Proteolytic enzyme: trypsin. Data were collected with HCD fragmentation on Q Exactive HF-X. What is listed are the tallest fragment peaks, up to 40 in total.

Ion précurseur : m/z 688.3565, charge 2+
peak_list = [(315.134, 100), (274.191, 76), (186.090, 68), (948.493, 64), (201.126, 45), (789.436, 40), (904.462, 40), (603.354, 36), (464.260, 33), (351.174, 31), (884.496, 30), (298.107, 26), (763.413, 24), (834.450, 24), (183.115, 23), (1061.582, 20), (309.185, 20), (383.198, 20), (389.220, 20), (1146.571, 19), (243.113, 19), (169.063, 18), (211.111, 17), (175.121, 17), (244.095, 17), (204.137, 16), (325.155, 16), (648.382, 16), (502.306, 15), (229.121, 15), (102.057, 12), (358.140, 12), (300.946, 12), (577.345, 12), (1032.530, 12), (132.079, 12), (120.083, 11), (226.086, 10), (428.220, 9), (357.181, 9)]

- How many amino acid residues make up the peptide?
  13 residues long.

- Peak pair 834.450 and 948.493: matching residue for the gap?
  Spacing 114.043 -> asparagine (N), residue mass 114.043.

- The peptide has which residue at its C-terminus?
  K = lysine.

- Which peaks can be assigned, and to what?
  y(2) at 204.14 | y(3) at 351.17 | y(4) at 464.26 | y(5) at 577.35 | y(6) at 648.38 | y(7) at 763.41 | y(8) at 834.45 | y(9) at 948.49 | y(10) at 1061.58 | b(2) at 186.09 | b(3) at 315.13 | b(4) at 428.22 | y(9)-CH4SO at 884.50 | b(2)-NH3 at 169.06 | b(3)-NH3 at 298.11 | NE-H2O internal at 226.09 | NE internal at 244.10 | NEI internal at 357.18 | imm. E at 102.06

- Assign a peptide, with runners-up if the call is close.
  ANEINADAILM[+15.9949]GK
ID confidence: firm
Likely interfering peptide: EVNQDWTLDVR (2+, m/z 687.85): y(1) at 175.12 | b(2) at 229.12 | y(2) at 274.19 | y(3) at 389.22 | y(4) at 502.31 | y(5) at 603.35 | y(6) at 789.44 | y(7) at 904.46 | y(8) at 1032.53 | y(9) at 1146.57